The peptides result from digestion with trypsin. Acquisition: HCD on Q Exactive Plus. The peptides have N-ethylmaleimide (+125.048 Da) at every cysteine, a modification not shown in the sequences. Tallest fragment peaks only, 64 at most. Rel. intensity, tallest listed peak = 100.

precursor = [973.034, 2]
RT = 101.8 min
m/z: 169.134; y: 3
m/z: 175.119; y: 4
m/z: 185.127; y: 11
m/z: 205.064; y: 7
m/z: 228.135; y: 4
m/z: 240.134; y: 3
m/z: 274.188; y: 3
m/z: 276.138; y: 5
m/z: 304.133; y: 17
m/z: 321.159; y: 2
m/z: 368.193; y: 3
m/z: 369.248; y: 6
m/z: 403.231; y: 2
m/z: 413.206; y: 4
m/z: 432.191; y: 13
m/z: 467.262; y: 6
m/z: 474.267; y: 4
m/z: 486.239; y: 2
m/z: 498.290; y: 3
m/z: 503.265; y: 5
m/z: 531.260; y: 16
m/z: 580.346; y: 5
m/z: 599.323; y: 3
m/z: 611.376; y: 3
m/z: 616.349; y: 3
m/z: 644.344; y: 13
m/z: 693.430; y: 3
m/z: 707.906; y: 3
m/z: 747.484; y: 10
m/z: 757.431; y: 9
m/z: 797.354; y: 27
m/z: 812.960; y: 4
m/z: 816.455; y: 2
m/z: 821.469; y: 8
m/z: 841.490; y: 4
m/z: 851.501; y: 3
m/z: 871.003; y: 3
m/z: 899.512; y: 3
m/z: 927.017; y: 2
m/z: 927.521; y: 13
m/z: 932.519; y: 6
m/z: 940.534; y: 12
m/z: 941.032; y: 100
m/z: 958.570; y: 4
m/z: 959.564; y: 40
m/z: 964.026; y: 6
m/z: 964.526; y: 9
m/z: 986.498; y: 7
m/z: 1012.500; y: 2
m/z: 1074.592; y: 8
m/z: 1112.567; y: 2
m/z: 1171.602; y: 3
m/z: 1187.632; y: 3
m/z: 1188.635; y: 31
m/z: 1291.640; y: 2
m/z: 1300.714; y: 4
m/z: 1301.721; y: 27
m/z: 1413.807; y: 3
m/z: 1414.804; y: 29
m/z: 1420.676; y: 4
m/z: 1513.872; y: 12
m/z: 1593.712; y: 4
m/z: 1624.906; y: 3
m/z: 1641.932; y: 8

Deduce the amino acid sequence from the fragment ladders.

Precursor: m/z 973.034; charge: 2+; neutral mass: 1944.053 Da.

Beginning at water plus a proton (19.018), read the y ions from the C-terminus:
y1 185.127: +166.109 = R(+10.01)
y3 369.248: +184.121 = tentatively A + L/I, order unknown
y4 498.290: +129.042 = E
y5 611.376: +113.086 = L/I
y6 747.484: +136.108 = K(+8.01)
y8 959.564: +212.080 = tentatively D + P, order unknown
y9 1074.592: +115.028 = D
y10 1188.635: +114.043 = N
y11 1301.721: +113.086 = L/I
y12 1414.804: +113.083 = L/I
y13 1513.872: +99.068 = V
y14 1641.932: +128.060 = Q
Remaining mass between the last y ion and MH+: 303.13 = tentatively M(+15.99) + R, order unknown

b series read N-terminus first; origin at a proton (1.007):
b2 205.064: +204.057 = tentatively G + M(+15.99), order unknown
b3 304.133: +99.069 = V
b4 432.191: +128.058 = Q
b5 531.260: +99.069 = V
b6 644.344: +113.084 = L/I
b7 757.431: +113.087 = L/I
b9 986.498: +229.067 = tentatively D + N, order unknown

Together the steps give <gap 204.057>VQVLLND<gap 212.080>K[+8.0142]LE<gap 184.121>R[+10.0083], with each open stretch written as its mass. L stands for leucine or isoleucine, which have the same mass.

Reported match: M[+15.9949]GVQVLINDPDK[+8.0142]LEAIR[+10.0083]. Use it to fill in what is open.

M[+15.9949]G weighs 204.057, for the gap of 204.057.
PD weighs 212.080, for the gap of 212.080.
AI weighs 184.121, for the gap of 184.121.
Calculated mass 1944.047 Da; observed 1944.053 Da.

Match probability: 0.99
Peak identities:
y(1) 185.127
b(2) 205.064
internal VQ 228.135
b(3)-CH4SO 240.134
a(3) 276.138
b(3) 304.133
b(4)-CH4SO 368.193
y(3) 369.248
b(4) 432.191
b(5)-CH4SO 467.262
y(4) 498.290
a(5) 503.265
b(5) 531.260
b(6)-CH4SO 580.346
y(5) 611.376
a(6) 616.349
b(6) 644.344
b(7)-CH4SO 693.430
y(12) 2+ 707.906
y(6) 747.484
b(7) 757.431
y(14)-NH3 2+ 812.960
y(14) 2+ 821.469
y(15) 2+ 871.003
y(16) 2+ 899.512
prec-CH4SO 2+ 941.032
y(8) 959.564
prec-H2O 2+ 964.026
prec-NH3 2+ 964.526
b(9) 986.498
y(9) 1074.592
y(10)-NH3 1171.602
y(10) 1188.635
y(11) 1301.721
y(12) 1414.804
y(13) 1513.872
y(14)-NH3 1624.906
y(14) 1641.932